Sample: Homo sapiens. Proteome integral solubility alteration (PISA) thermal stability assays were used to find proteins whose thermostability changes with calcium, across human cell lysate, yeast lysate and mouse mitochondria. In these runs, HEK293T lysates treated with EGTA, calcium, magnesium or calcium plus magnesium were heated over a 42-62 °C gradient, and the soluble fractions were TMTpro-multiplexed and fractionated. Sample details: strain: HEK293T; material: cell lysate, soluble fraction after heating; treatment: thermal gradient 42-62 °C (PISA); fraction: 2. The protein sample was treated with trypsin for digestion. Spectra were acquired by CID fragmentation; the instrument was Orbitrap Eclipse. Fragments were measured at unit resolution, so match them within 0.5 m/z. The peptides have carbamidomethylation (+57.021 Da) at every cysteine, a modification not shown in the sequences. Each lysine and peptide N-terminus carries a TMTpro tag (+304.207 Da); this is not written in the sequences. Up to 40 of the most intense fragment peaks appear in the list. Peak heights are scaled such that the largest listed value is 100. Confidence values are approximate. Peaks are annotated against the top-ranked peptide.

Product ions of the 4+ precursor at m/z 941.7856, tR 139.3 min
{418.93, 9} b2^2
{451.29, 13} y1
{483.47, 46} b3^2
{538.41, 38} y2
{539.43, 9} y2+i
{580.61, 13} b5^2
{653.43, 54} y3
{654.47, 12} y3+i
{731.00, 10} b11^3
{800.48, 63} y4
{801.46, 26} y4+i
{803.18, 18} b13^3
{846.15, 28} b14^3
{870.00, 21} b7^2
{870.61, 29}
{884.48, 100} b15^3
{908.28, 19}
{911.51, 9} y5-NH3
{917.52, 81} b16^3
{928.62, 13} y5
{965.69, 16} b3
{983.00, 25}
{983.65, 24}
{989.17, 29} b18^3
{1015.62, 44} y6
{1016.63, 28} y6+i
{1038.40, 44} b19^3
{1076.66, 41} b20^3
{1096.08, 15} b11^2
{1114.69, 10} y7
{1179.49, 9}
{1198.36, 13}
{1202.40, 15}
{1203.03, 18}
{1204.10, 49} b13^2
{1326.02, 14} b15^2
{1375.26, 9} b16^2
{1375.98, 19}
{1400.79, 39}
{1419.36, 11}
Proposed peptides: {"KVEPPFKPLLQSEEDVSQFDSK": "99%"}
Theoretical neutral mass: 3763.1190 Da | Matched intensity: 80% | Bonds covered: 14 of 21 | Protein match: Ribosomal protein S6 kinase beta-1 (RPS6KB1, P23443) | Position in protein: 364-385 | Protein's organism: Homo sapiens | Residues whose order the peaks leave open: K1-V2, F6-K7, P8-Q11, S12-E13